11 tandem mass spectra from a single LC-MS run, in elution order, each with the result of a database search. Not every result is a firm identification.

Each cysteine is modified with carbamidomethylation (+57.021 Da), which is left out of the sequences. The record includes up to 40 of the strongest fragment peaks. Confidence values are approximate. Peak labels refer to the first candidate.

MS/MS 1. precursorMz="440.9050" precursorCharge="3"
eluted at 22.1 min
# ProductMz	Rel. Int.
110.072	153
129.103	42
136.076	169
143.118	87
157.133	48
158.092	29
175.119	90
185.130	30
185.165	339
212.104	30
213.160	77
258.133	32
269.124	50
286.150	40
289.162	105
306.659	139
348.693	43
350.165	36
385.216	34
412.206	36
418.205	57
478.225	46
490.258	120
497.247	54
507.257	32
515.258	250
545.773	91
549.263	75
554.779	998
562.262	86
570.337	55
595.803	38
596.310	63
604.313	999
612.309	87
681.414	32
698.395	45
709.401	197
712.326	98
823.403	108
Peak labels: no assignments
Best hit: unidentified

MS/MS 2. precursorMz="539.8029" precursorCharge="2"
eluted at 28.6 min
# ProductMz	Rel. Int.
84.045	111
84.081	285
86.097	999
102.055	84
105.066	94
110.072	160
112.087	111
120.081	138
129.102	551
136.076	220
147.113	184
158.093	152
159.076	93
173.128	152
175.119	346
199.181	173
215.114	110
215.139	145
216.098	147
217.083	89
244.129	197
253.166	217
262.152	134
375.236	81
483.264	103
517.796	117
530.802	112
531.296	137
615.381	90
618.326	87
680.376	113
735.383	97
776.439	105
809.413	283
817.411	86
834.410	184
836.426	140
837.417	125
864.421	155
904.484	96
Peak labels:
Imm-E-H2O	84.045
Imm-L/I	86.097
Imm-E	102.055
Imm-R-NH3	112.087
Imm-F	120.081
y1-NH3	158.093
y1	175.119
b2-NH3	253.166
y8(2+)	483.264
p-H2O(2+)	530.802
p-NH3(2+)	531.296
y6	680.376
y7	809.413
b8	904.484
Best hit: LREFTSAVR - 85%
Elemental formula: C47H79N15O14; Monoisotopic mass: 1077.5931 Da; Residues whose order the peaks leave open: F4-V8

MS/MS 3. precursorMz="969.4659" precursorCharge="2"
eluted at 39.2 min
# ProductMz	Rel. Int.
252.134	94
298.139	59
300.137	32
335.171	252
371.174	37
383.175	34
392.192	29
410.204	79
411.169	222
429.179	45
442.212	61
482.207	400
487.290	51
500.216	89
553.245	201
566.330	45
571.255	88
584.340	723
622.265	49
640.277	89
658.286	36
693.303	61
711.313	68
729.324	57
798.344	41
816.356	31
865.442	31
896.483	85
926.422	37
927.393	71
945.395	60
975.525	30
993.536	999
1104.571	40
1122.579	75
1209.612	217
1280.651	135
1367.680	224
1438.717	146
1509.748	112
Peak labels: no assignments
Best hit: not identified

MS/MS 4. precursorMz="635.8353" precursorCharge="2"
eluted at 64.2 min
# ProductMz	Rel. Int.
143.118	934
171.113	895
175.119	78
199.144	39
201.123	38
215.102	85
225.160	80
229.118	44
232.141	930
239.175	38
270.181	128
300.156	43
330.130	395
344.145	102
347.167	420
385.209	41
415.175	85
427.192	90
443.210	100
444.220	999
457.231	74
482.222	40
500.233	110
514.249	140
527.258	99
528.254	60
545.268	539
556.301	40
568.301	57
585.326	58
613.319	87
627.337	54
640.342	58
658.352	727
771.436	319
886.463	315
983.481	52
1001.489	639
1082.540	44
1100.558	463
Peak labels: no assignments
Best hit: none found

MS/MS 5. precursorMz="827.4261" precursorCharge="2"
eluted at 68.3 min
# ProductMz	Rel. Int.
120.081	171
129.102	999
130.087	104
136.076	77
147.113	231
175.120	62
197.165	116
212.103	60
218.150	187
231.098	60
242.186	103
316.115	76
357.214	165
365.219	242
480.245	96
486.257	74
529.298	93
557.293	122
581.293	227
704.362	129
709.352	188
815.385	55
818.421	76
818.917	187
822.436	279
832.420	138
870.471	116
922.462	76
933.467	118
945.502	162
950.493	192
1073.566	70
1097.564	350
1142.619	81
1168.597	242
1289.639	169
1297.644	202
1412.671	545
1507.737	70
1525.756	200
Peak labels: no assignments
Best hit: no confident match

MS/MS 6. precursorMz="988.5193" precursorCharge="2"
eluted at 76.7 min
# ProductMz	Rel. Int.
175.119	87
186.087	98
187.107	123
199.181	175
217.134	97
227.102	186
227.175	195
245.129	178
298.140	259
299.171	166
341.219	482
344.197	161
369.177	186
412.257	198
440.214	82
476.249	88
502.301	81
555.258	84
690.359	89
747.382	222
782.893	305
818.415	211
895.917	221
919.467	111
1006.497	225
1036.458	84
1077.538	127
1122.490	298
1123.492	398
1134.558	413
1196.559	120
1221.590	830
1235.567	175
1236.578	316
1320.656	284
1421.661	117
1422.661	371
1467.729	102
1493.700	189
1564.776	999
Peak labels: no assignments
Best hit: unassigned

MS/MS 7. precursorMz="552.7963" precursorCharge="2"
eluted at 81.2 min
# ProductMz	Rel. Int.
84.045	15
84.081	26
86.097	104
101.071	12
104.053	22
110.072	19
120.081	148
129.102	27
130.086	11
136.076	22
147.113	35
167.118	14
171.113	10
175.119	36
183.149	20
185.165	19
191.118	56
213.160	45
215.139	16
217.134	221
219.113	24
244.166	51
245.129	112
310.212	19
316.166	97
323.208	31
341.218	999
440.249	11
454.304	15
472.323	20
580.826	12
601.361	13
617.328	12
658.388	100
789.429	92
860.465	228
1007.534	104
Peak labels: no assignments
Best hit: not identified

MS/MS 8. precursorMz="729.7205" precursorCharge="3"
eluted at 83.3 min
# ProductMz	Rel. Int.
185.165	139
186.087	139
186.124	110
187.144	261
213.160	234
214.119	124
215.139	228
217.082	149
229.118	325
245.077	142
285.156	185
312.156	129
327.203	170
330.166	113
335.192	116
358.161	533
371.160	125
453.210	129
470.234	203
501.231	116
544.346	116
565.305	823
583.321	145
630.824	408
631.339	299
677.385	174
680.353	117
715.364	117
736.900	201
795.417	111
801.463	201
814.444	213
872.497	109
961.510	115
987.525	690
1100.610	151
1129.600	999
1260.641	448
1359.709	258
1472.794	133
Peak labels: no assignments
Best hit: not identified

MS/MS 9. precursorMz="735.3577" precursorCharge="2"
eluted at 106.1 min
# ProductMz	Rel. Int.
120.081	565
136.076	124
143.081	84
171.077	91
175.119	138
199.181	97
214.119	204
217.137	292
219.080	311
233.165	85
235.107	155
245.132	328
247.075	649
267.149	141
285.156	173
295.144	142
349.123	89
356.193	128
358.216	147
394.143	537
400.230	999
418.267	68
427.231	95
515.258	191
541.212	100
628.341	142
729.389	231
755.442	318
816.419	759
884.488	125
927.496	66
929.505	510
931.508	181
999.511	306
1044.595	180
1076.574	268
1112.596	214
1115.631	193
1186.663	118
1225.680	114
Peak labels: no assignments
Best hit: no reliable match
Seems to contain ions of: AAAAAAIDAVIDGITK/2 at m/z 735.91, with b2 143.081, b3 214.119, b4 285.156, b5 356.193, y4 418.267, b6 427.231, y9 931.508, y10 1044.595, y11 1115.631, y12 1186.663

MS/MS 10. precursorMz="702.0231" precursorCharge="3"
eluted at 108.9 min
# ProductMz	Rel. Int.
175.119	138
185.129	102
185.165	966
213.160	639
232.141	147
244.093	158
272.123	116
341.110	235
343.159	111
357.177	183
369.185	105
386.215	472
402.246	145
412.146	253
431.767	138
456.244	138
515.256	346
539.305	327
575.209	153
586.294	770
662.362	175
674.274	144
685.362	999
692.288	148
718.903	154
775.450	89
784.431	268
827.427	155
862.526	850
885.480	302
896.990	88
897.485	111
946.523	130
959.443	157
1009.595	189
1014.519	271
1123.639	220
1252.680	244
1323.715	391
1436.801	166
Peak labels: no assignments
Best hit: no peptide assigned
Seems to contain ions of: VIVGDALLAENFPLIHAVGR/3 at m/z 702.07, with y1 175.119, b2 213.160, y2 232.141, y4 402.246, y5 539.305, y8 862.526, y9 1009.595, y10 1123.639, y11 1252.680, y12 1323.715, y13 1436.801

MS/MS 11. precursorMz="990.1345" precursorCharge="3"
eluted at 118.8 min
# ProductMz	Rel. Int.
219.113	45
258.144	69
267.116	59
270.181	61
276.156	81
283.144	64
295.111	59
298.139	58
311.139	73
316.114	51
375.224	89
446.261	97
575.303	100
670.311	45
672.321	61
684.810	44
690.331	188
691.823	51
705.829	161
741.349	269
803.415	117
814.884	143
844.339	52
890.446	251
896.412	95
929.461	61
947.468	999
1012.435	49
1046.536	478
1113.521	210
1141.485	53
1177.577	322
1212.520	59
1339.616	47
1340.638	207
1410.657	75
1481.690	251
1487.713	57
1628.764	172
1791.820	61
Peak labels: no assignments
Best hit: no peptide assigned

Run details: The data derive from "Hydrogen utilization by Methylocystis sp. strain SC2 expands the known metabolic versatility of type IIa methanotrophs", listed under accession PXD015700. The sample originates from Methylocystis hydrogenophila. Sample conditions: strain: SC2; material: cells. The proteins underwent trypsin digestion. MS/MS acquired on Q Exactive.